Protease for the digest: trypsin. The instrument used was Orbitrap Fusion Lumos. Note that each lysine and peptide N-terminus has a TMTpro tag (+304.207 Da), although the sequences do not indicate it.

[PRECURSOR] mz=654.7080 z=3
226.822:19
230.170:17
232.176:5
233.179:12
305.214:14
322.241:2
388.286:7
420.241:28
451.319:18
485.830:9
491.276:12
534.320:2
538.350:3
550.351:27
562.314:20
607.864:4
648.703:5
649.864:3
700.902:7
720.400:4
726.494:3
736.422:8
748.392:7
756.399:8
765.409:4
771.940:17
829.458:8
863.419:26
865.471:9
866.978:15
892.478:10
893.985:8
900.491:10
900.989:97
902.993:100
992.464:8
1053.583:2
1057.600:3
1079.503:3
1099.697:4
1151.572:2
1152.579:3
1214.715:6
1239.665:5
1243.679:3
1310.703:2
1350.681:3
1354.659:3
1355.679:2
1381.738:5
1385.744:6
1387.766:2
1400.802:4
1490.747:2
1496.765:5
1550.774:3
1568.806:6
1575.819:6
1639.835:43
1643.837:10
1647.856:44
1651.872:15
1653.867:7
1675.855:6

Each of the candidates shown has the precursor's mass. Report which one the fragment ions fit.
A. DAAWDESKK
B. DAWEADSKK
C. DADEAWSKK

A: DAAWDESKK. The counts of b and y ions that match are 18 for A, 9 for B and 9 for C.

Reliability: 99%
Marked peaks:
- 305.214: whole tag
- 420.241: b(1)
- 451.319: y(1)
- 485.830: y(3)(2+)
- 491.276: b(2)
- 534.320: a(3)
- 550.351: y(4)(2+)
- 562.314: b(3)
- 607.864: y(5)(2+)
- 648.703: p-H2O(3+)
- 700.902: y(6)(2+)
- 720.400: a(4)
- 736.422: y(7)(2+)
- 748.392: b(4)
- 756.399: b(8)(2+)
- 771.940: y(8)(2+)
- 863.419: b(5)
- 992.464: b(6)
- 1079.503: b(7)
- 1099.697: y(4)
- 1214.715: y(5)
- 1400.802: y(6)